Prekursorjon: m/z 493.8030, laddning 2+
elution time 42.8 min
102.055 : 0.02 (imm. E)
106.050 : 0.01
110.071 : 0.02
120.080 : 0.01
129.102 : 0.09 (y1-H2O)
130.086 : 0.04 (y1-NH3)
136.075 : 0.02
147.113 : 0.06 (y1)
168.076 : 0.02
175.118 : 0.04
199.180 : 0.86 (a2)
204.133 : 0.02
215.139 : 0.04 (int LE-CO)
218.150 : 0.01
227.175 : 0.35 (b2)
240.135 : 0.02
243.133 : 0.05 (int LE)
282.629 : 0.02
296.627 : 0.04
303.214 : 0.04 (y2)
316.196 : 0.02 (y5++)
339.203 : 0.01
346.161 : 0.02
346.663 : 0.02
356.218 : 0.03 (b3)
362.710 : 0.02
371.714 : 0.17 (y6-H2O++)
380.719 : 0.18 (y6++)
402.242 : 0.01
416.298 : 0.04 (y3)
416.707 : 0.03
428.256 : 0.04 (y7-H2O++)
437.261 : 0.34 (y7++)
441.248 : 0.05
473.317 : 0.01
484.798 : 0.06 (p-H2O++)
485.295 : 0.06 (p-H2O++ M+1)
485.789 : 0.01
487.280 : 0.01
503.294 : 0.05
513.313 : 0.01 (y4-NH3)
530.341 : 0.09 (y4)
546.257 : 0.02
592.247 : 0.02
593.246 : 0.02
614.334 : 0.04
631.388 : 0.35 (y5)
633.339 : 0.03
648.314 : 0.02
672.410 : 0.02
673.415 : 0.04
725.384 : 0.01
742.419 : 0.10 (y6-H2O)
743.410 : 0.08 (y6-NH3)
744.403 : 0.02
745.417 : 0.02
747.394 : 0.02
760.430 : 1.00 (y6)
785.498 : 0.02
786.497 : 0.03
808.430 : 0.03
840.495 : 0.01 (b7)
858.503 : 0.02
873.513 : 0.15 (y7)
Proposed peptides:
#1 LLETNIRK (99%)
PTMs: none; Calculated monoisotopic mass: 985.5920 Da; Precursor mass error: -0.6 ppm; Share of listed intensity explained: 83%; Cleavages seen: 7 of 7; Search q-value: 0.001; Observed mass: 985.591 Da

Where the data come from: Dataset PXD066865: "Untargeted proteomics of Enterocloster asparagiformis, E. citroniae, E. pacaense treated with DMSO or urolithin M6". Study of urolithin metabolism by gut Enterocloster species. Cultures of E. asparagiformis, E. citroniae and E. pacaense were treated with urolithin M6 or DMSO vehicle, and untargeted proteomics was used to find proteins induced by the urolithin, leading to a 10-hydroxy urolithin dehydroxylase operon (uxd). Sample details: material: cell lysate; treatment: vehicle (DMSO); time: 4 h. Proteins were subjected to digestion with trypsin. Instrument = Orbitrap Fusion.